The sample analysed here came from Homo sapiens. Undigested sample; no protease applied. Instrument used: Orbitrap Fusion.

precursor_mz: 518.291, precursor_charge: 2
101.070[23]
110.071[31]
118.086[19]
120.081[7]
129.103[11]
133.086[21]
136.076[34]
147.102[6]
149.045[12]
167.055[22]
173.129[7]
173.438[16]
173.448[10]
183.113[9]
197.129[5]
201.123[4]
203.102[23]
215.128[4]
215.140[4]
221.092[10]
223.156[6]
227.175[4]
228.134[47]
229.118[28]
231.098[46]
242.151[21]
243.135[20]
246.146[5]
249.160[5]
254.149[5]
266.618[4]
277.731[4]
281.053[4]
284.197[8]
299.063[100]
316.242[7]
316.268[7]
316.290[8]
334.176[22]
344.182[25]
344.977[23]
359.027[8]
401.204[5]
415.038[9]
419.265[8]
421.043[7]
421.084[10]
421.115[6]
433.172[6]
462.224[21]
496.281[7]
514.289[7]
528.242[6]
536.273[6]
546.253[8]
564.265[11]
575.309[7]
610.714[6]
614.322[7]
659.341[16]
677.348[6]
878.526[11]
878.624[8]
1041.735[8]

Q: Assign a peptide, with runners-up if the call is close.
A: TELLGYLQV
Match confidence: very strong

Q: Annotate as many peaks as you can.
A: {"228.134": "y2-H2O", "231.098": "b2", "136.076": "immonium Y", "229.118": "y2-NH3", "344.182": "b3", "203.102": "a2", "101.070": "immonium Q", "334.176": "int LGY", "118.086": "y1", "659.341": "b6-H2O", "284.197": "int LLG", "514.289": "b5", "496.281": "b5-H2O", "677.348": "b6", "246.146": "y2"}

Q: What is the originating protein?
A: Ataxin-10 (ATXN10, Q9UBB4), residues 317 to 325.

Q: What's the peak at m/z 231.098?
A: The ion b2 gives the peak at m/z 231.098; it corresponds to the first 2 residues (TE), charge 1+.

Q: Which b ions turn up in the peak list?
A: b2, b3, b5 and b6.

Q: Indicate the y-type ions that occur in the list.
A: y1 and y2.